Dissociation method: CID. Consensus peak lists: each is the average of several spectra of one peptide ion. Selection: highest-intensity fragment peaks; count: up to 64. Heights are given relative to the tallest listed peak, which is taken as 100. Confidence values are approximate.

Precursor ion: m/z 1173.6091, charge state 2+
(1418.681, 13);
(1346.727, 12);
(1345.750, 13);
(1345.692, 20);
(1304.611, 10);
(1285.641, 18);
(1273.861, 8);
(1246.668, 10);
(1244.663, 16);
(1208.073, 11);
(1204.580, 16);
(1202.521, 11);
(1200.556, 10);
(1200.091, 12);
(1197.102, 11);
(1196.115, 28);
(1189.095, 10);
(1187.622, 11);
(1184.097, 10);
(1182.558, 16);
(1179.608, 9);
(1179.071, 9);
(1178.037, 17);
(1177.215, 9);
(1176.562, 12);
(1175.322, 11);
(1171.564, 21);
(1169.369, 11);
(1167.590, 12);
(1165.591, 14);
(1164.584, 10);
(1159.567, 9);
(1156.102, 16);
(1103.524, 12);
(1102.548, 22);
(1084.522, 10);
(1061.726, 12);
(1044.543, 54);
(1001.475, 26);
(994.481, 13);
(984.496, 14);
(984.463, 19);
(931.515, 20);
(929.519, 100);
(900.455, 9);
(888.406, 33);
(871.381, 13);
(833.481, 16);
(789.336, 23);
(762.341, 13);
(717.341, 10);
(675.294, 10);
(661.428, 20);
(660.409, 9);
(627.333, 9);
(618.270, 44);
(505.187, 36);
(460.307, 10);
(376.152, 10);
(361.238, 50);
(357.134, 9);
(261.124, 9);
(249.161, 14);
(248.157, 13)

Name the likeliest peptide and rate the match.
M[+15.9949]LDEIGNVLTSLDPGDSIVITK
Certainty: secure

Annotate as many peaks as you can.
248.16 y2 | 361.24 y3 | 460.31 y4 | 660.41 y6 | 929.52 y9 | 1044.54 y10 | 1244.66 y12 | 1345.69 y13 | 261.12 b2 | 376.15 b3 | 505.19 b4 | 618.27 b5 | 675.29 b6 | 789.34 b7 | 888.41 b8 | 1001.48 b9 | 1102.55 b10 | 871.38 b8-NH3 | 984.46 b9-NH3 | 1084.52 b10-H2O | 1171.56 b11-H2O | 1285.64 b12-NH3 | 1164.58 precursor-H2O++ | 357.13 int(PGDS)

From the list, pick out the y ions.
y2, y3, y4, y6, y9, y10, y12 and y13.

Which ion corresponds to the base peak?
Identity of m/z 929.519: y9 - the last 9 residues (PGDSIVITK), charge 1+.

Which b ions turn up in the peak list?
b2, b3, b4, b5, b6, b7, b8, b9 and b10.